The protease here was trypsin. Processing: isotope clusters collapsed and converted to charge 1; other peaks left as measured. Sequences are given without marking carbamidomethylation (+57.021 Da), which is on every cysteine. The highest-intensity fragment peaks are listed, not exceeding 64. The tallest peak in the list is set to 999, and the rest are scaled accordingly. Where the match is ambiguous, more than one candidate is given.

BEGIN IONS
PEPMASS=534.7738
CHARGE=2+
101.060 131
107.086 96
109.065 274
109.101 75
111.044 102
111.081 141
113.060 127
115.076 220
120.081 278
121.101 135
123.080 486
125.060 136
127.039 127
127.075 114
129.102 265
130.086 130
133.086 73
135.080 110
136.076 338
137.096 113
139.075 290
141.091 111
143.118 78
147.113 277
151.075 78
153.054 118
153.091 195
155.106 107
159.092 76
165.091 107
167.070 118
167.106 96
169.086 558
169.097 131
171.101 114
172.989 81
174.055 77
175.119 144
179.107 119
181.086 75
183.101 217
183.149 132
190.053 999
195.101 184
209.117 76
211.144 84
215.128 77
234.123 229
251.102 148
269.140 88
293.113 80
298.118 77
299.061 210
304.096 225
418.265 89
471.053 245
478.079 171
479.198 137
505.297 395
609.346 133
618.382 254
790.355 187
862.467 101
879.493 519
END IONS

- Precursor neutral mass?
  The expression (m/z − 1.00728) × 2 evaluates to 1067.533 Da.

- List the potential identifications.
  1. [Acetyl]-M[Oxidation]NFLSSLAK | 0.99

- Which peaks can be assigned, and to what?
  147.113: y1, 418.265: y4, 505.297: y5, 618.382: y6, 879.493: y8, 190.053: b1, 304.096: b2, 129.102: y1-H2O, 130.086: y1-NH3, 862.467: y8-NH3, 120.081: F immonium

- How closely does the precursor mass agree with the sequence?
  With a calculated m/z of 534.7733, the error comes to +0.9 ppm.

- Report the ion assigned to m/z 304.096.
  The identity of the m/z 304.096 peak is b2: the first 2 residues (MN), charge 1+.

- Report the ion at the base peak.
  Peak at m/z 190.053, assigned b1: the first residue (M), charge 1+.